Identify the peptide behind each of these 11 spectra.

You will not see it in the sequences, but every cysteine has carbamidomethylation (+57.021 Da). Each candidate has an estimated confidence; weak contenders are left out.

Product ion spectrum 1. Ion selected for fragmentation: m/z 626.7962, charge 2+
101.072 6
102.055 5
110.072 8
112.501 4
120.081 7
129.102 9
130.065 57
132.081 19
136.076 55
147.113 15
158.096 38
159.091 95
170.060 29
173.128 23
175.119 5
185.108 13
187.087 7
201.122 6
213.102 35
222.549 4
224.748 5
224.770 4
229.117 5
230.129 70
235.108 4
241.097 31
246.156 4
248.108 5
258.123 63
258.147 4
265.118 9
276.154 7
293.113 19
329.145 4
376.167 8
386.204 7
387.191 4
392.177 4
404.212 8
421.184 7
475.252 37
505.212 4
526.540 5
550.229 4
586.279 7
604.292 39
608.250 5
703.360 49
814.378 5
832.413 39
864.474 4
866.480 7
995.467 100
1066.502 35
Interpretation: WAYEVEAQEK (secure, 99%)
Fragment assignments:
| m/z | ion |
|---|---|
| 995.467 | y8 |
| 159.091 | immonium W |
| 230.129 | a2 |
| 258.123 | b2 |
| 136.076 | immonium Y |
| 703.360 | y6 |
| 604.292 | y5 |
| 475.252 | y4 |
| 1066.502 | y9 |
| 293.113 | internal YE |
| 147.113 | y1 |
| 129.102 | y1-H2O |
| 265.118 | internal YE-CO |
| 404.212 | y3 |
| 276.154 | y2 |
| 386.204 | y3-H2O |
| 421.184 | b3 |
| 586.279 | y5-H2O |
| 201.122 | internal EV-CO |
| 101.072 | immonium Q |
| 229.117 | internal EV |
| 102.055 | immonium E |
| 258.147 | y2-H2O |
| 550.229 | b4 |
| 329.145 | internal EAQ |
| 387.191 | y3-NH3 |
| 392.177 | internal YEV |
| 235.108 | internal AY |

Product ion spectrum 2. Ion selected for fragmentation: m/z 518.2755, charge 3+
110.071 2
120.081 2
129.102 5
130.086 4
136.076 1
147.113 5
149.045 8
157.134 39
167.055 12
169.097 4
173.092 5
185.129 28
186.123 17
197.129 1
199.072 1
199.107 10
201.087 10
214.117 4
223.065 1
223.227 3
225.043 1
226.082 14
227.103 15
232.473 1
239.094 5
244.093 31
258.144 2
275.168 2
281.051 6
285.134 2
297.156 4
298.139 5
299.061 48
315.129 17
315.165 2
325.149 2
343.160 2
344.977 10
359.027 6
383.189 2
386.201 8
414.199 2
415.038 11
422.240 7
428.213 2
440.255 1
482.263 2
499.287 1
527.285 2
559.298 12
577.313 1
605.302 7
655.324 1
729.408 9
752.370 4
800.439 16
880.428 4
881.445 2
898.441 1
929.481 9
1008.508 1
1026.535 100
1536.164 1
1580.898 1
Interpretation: LAENVPEAGIHFQK (secure, 99%)
Fragment assignments:
| m/z | ion |
|---|---|
| 1026.535 | y9 |
| 157.134 | a2 |
| 244.093 | internal EN |
| 185.129 | b2 |
| 315.129 | internal AEN |
| 186.123 | internal NV-CO |
| 800.439 | y7 |
| 227.103 | internal PE |
| 226.082 | internal EN-H2O |
| 559.298 | y4 |
| 201.087 | internal AE |
| 199.107 | internal PE-CO |
| 929.481 | y8 |
| 729.408 | y6 |
| 605.302 | internal PEAGIH |
| 422.240 | y3 |
| 173.092 | internal AE-CO |
| 298.139 | internal PEA |
| 129.102 | y1-H2O |
| 147.113 | y1 |
| 214.117 | internal NV |
| 130.086 | y1-NH3 |
| 428.213 | b4 |
| 527.285 | b5 |
| 258.144 | y2-NH3 |
| 275.168 | y2 |
| 120.081 | immonium F |
| 343.160 | internal ENV |
| 285.134 | internal HF |
| 325.149 | internal ENV-H2O |
| 414.199 | internal AENV |
| 110.071 | immonium H |
| 881.445 | b9 |
| 499.287 | a5 |
| 197.129 | internal VP |

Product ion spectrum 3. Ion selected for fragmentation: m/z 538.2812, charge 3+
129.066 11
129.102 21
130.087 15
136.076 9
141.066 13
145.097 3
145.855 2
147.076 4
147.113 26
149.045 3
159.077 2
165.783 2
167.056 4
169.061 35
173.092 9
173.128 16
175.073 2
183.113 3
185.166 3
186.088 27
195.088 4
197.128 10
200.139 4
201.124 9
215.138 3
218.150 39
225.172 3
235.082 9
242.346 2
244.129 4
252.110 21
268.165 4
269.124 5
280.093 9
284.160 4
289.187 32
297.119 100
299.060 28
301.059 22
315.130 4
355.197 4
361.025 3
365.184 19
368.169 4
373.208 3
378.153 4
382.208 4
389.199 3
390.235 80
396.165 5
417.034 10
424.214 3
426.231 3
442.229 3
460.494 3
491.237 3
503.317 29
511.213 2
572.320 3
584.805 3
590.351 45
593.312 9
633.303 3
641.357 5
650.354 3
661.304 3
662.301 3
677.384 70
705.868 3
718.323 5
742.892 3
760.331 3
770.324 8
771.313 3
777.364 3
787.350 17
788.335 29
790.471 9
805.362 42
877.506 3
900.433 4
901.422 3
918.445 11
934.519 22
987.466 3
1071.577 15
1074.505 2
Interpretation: EGQLNHGSLSSITAAK (secure, 99%)
Fragment assignments:
| m/z | ion |
|---|---|
| 297.119 | b3-H2O |
| 390.235 | y4 |
| 677.384 | y7 |
| 590.351 | y6 |
| 805.362 | b8-H2O |
| 218.150 | y2 |
| 169.061 | b2-H2O |
| 289.187 | y3 |
| 503.317 | y5 |
| 186.088 | internal GQ |
| 147.113 | y1 |
| 934.519 | y10 |
| 252.110 | internal NH |
| 129.102 | y1-H2O |
| 1071.577 | y11 |
| 130.087 | y1-NH3 |
| 918.445 | b9-H2O |
| 197.128 | internal IT-H2O |
| 201.124 | y2-NH3 |
| 173.092 | internal TA |
| 790.471 | y8 |
| 593.312 | y12(2+) |
| 718.323 | b7-H2O |
| 396.165 | internal NHGS |
| 200.139 | y2-H2O |
| 244.129 | internal TAA |
| 147.076 | internal SS-CO |
| 315.130 | b3 |
| 195.088 | internal HG |
| 877.506 | y9 |
| 145.097 | y3(2+) |
| 373.208 | y4-NH3 |
| 215.138 | internal IT |
| 584.805 | y12-NH3(2+) |
| 661.304 | b6-H2O |
| 175.073 | internal SS |
| 159.077 | a2 |

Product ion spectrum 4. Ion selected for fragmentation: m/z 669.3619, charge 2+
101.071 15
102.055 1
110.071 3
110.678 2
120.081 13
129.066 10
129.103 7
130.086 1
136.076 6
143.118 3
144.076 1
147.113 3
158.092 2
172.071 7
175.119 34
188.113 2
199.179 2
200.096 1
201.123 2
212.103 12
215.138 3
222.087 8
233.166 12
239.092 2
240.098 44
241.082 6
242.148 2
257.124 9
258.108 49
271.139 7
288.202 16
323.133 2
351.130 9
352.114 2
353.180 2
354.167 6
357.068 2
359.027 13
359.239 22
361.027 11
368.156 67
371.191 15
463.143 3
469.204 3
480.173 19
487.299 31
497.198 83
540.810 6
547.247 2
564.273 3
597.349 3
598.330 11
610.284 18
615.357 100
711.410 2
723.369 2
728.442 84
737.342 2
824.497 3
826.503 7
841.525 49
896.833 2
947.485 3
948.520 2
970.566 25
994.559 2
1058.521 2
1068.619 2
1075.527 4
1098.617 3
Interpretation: [-17.0265]-QQQELIQQALR (secure, 99%)
Fragment assignments:
| m/z | ion |
|---|---|
| 615.357 | y5 |
| 728.442 | y6 |
| 497.198 | b4 |
| 368.156 | b3 |
| 258.108 | internal QE |
| 841.525 | y7 |
| 240.098 | b2 |
| 175.119 | y1 |
| 487.299 | y4 |
| 970.566 | y8 |
| 359.239 | y3 |
| 480.173 | b4-NH3 |
| 610.284 | b5 |
| 288.202 | y2 |
| 371.191 | internal QEL |
| 101.071 | immonium Q |
| 212.103 | a2 |
| 598.330 | y5-NH3 |
| 351.130 | b3-NH3 |
| 257.124 | internal QQ |
| 222.087 | b2-H2O |
| 540.810 | y9-H2O(2+) |
| 824.497 | y7-NH3 |
| 469.204 | a4 |
| 1098.617 | y9 |
| 353.180 | internal QEL-H2O |
| 711.410 | y6-NH3 |
| 158.092 | y1-NH3 |
| 723.369 | b6 |
| 242.148 | internal IQ |
| 102.055 | immonium E |

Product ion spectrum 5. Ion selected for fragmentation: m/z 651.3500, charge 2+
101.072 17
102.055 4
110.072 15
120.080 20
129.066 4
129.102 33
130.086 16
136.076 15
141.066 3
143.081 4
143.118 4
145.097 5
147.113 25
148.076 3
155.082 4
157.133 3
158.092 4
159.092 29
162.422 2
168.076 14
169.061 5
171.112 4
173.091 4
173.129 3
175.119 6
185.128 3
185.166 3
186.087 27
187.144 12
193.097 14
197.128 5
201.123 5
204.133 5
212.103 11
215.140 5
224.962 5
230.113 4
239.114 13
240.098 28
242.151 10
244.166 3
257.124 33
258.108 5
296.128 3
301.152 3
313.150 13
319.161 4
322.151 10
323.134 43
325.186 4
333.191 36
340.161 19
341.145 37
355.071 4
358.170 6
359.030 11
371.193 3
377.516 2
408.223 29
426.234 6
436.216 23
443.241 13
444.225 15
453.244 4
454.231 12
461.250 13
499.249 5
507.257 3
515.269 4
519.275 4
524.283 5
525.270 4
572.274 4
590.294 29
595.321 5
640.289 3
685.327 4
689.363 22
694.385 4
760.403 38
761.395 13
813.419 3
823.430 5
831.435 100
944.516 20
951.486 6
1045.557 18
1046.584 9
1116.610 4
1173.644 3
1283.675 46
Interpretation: QGATIAAVEQWK (probable, 90%)
Fragment assignments:
| m/z | ion |
|---|---|
| 831.435 | y7 |
| 760.403 | y6 |
| 341.145 | b4-NH3 |
| 333.191 | y2 |
| 257.124 | b3 |
| 129.102 | y1-H2O |
| 590.294 | y4 |
| 159.092 | immonium W |
| 240.098 | b3-NH3 |
| 186.087 | b2 |
| 147.113 | y1 |
| 689.363 | y5 |
| 944.516 | y8 |
| 340.161 | b4-H2O |
| 1045.557 | y9 |
| 101.072 | a1 |
| 130.086 | y1-NH3 |
| 444.225 | y3-NH3 |
| 168.076 | b2-H2O |
| 443.241 | y3-H2O |
| 239.114 | b3-H2O |
| 461.250 | y3 |
| 454.231 | b5-NH3 |
| 187.144 | internal TI-CO |
| 212.103 | internal GAT-H2O |
| 242.151 | internal AAV |
| 951.486 | b10-H2O |
| 358.170 | b4 |
| 197.128 | internal TI-H2O |
| 169.061 | b2-NH3 |
| 524.283 | b6-H2O |
| 595.321 | b7-H2O |
| 258.108 | internal EQ |
| 823.430 | b9-H2O |
| 145.097 | internal AT-CO |
| 215.140 | internal TI |
| 129.066 | internal GA |
| 155.082 | internal AT-H2O |
| 171.112 | internal AV |
| 1116.610 | y10 |
| 694.385 | b8-H2O |
| 525.270 | b6-NH3 |
| 158.092 | a2 |
| 102.055 | immonium E |
| 453.244 | b5-H2O |
| 230.113 | internal GAT |
| 572.274 | y4-H2O |
| 143.118 | internal AV-CO |
| 173.091 | internal AT |
| 143.081 | internal AA |
| 157.133 | internal IA-CO |
| 1173.644 | y11 |
| 185.128 | internal IA |
| 371.193 | internal AAVE |
| 813.419 | y7-H2O |

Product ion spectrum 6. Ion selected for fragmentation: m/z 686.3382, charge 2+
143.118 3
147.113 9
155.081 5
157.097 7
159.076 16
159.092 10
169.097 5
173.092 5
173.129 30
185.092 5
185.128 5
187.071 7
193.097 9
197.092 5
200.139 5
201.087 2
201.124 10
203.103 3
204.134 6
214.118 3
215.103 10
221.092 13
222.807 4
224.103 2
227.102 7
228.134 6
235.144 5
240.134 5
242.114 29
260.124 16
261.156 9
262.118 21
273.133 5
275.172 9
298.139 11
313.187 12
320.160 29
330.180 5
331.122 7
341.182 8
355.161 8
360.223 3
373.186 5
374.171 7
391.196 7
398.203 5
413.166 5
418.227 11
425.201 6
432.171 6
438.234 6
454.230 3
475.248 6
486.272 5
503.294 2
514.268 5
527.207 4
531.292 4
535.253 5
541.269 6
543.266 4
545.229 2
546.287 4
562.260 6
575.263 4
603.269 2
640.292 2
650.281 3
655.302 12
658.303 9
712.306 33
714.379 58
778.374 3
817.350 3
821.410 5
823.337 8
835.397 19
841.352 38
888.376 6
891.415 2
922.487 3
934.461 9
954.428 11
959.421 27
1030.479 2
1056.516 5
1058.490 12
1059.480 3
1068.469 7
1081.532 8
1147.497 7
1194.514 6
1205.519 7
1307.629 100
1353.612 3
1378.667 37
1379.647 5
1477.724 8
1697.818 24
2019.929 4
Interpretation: [+42.0106]-ATTDNLPAADVNK (probable, 90%)
Fragment assignments:
| m/z | ion |
|---|---|
| 714.379 | y7 |
| 298.139 | b3-H2O |
| 215.103 | b2 |
| 658.303 | b6 |
| 261.156 | y2 |
| 147.113 | y1 |
| 475.248 | y4 |
| 1056.516 | y10 |
| 413.166 | b4-H2O |
| 197.092 | b2-H2O |
| 546.287 | y5 |
| 527.207 | b5-H2O |
| 360.223 | y3 |
| 545.229 | b5 |
| 640.292 | b6-H2O |

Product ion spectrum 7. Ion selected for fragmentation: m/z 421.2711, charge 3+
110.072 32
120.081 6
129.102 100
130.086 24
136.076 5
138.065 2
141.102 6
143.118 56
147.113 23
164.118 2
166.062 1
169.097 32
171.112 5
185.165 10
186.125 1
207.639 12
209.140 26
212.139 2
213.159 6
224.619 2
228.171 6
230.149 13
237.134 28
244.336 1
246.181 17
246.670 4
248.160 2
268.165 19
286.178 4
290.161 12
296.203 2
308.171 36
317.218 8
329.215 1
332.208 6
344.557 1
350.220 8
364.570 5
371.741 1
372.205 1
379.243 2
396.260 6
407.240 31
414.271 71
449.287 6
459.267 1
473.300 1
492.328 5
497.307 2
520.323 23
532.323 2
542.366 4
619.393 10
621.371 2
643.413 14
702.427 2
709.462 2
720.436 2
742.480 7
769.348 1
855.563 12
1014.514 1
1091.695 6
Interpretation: GIHVLVTKPAVK (secure, 99%)
Fragment assignments:
| m/z | ion |
|---|---|
| 129.102 | y1-H2O |
| 414.271 | y4 |
| 143.118 | a2 |
| 308.171 | b3 |
| 110.072 | immonium H |
| 169.097 | internal PA |
| 407.240 | b4 |
| 237.134 | internal HV |
| 209.140 | internal HV-CO |
| 130.086 | y1-NH3 |
| 520.323 | b5 |
| 147.113 | y1 |
| 268.165 | internal PAV |
| 246.181 | y2 |
| 643.413 | y6 |
| 230.149 | internal TK |
| 855.563 | y8 |
| 207.639 | y4(2+) |
| 290.161 | b3-H2O |
| 185.165 | internal VL-CO |
| 619.393 | b6 |
| 317.218 | y3 |
| 350.220 | internal IHV |
| 742.480 | y7 |
| 396.260 | y4-H2O |
| 1091.695 | y10 |
| 449.287 | internal HVLV |
| 141.102 | internal PA-CO |
| 213.159 | internal VL |
| 228.171 | y2-H2O |
| 492.328 | a5 |
| 171.112 | b2 |
| 364.570 | y10(3+) |
| 542.366 | y5 |
| 212.139 | internal TK-H2O |
| 702.427 | b7-H2O |
| 379.243 | a4 |
| 720.436 | b7 |
| 473.300 | b9(2+) |
| 329.215 | internal VTK |
| 371.741 | y7(2+) |

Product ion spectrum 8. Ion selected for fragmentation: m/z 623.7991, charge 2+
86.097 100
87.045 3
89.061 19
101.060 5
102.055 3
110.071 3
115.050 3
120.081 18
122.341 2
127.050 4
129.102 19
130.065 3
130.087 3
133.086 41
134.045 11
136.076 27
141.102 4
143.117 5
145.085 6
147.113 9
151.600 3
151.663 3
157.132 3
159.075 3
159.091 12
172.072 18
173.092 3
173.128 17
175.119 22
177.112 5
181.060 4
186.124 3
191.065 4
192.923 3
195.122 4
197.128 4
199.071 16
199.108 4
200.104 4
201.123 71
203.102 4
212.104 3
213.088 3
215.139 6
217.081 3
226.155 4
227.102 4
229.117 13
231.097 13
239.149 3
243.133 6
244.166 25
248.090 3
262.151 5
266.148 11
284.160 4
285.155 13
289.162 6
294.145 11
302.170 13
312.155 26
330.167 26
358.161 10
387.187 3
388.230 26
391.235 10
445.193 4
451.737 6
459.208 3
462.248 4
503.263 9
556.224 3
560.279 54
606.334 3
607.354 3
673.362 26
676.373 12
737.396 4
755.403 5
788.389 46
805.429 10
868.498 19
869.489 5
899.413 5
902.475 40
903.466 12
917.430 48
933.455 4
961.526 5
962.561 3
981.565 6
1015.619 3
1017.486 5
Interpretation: [+42.0106]-SSLEDLGDVNR (secure, 99%)
Fragment assignments:
| m/z | ion |
|---|---|
| 86.097 | immonium L/I |
| 560.279 | y5 |
| 917.430 | y8 |
| 788.389 | y7 |
| 388.230 | y3 |
| 330.167 | b3 |
| 673.362 | y6 |
| 312.155 | b3-H2O |
| 175.119 | y1 |
| 199.071 | b2-H2O |
| 302.170 | a3 |
| 358.161 | internal LED |
| 289.162 | y2 |
| 899.413 | y8-H2O |
| 445.193 | internal SLED |
| 102.055 | a1 |
| 217.081 | b2 |
| 459.208 | b4 |
| 556.224 | b5-H2O |

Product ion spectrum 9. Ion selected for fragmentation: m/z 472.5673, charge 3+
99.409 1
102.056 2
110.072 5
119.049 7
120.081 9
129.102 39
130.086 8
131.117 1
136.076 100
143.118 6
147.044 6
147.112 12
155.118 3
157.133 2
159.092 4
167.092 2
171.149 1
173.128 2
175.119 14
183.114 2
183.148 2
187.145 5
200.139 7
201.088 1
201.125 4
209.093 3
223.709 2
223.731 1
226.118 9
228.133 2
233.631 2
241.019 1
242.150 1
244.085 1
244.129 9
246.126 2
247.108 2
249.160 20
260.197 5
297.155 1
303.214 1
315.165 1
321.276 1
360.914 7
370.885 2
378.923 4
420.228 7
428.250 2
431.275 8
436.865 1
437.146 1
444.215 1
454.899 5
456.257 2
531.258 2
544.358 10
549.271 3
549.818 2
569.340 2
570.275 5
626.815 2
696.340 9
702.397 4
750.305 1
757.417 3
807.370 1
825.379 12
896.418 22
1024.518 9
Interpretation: YLDKAEFECLK (secure, 99%)
Fragment assignments:
| m/z | ion |
|---|---|
| 136.076 | immonium Y |
| 129.102 | y1-H2O |
| 896.418 | y7 |
| 249.160 | a2 |
| 147.112 | y1 |
| 825.379 | y6 |
| 696.340 | y5 |
| 1024.518 | y8 |
| 244.129 | internal DK |
| 120.081 | immonium F |
| 130.086 | y1-NH3 |
| 420.228 | y3 |
| 200.139 | internal KA |
| 570.275 | y9(2+) |
| 260.197 | y2 |
| 549.271 | y4 |
| 102.056 | immonium E |
| 626.815 | y10(2+) |
| 428.250 | internal LDKA |
| 531.258 | y4-H2O |
| 315.165 | internal DKA |
| 807.370 | y6-H2O |
| 437.146 | internal FEC |
| 201.088 | internal AE |

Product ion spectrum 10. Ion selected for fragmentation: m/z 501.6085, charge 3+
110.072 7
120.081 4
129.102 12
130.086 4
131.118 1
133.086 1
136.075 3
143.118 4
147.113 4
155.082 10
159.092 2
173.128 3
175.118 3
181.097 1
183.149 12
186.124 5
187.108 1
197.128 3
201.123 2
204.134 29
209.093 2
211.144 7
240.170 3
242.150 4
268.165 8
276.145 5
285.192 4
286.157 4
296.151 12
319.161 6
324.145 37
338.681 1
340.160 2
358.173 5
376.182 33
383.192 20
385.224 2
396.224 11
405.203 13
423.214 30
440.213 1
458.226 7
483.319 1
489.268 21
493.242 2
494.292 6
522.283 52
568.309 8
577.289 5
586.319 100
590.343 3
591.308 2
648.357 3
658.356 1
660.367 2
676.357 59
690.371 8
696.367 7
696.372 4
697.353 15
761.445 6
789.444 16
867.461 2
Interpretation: HWVVPGLQPLGDGK (secure, 99%)
Fragment assignments:
| m/z | ion |
|---|---|
| 586.319 | y6 |
| 676.357 | b6 |
| 522.283 | b4 |
| 324.145 | b2 |
| 376.182 | y4 |
| 423.214 | b3 |
| 204.134 | y2 |
| 489.268 | y5 |
| 383.192 | internal PLGD |
| 789.444 | b7 |
| 697.353 | y7-NH3 |
| 405.203 | b3-H2O |
| 183.149 | internal PL-CO |
| 296.151 | a2 |
| 129.102 | y1-H2O |
| 396.224 | internal PGLQ |
| 155.082 | internal PG |
| 568.309 | y6-H2O |
| 268.165 | internal PGL |
| 110.072 | immonium H |
| 211.144 | internal PL |
| 696.367 | y7-H2O |
| 761.445 | a7 |
| 319.161 | y3 |
| 358.173 | y4-H2O |
| 186.124 | y2-H2O |
| 147.113 | y1 |
| 286.157 | internal WV |
| 130.086 | y1-NH3 |
| 242.150 | internal LQ |
| 590.343 | y12(2+) |
| 197.128 | internal VP |
| 648.357 | a6 |
| 159.092 | immonium W |
| 867.461 | y9-NH3 |
| 385.224 | internal WVV |
| 440.213 | internal PLGDG |
| 338.681 | b6(2+) |
| 187.108 | y2-NH3 |

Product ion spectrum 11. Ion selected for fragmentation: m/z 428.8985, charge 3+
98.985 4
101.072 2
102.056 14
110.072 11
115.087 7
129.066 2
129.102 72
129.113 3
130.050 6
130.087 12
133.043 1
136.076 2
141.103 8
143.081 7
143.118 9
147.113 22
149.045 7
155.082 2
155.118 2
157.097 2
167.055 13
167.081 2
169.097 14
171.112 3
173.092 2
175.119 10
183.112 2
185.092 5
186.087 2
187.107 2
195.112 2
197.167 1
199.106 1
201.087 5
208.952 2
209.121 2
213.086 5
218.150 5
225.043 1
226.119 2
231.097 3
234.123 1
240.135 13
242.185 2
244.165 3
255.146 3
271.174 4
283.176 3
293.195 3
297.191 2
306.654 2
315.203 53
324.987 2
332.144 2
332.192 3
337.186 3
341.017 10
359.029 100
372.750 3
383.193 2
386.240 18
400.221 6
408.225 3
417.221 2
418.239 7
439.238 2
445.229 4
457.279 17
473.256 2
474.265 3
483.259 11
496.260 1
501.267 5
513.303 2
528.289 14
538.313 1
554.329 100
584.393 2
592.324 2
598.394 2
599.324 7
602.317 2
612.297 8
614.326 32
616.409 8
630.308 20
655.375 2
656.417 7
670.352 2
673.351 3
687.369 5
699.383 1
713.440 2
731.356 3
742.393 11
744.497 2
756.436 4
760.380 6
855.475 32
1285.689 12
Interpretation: KAAETETPAAPAK (secure, 99%)
Fragment assignments:
| m/z | ion |
|---|---|
| 554.329 | y6 |
| 129.102 | y1-H2O |
| 315.203 | y3 |
| 147.113 | y1 |
| 630.308 | b6 |
| 386.240 | y4 |
| 457.279 | y5 |
| 102.056 | immonium E |
| 240.135 | internal PAA |
| 130.087 | y1-NH3 |
| 483.259 | b5-H2O |
| 612.297 | b6-H2O |
| 400.221 | b4 |
| 501.267 | b5 |
| 218.150 | y2 |
| 271.174 | b3 |
| 408.225 | internal PAAPA |
| 731.356 | b7 |
| 337.186 | internal PAAP |
| 383.193 | b4-NH3 |
| 297.191 | y3-H2O |
| 332.144 | internal TET |
| 306.654 | b6-H2O(2+) |
| 602.317 | a6 |
| 655.375 | y7 |
| 183.112 | b2-NH3 |

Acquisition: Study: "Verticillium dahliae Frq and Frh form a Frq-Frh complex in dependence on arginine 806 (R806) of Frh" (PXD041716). Species: Verticillium dahliae JR2. Protein digestion was performed with trypsin. Measurements were performed with Q Exactive HF as the instrument. The software merged each recognised isotope cluster into one peak at charge 1.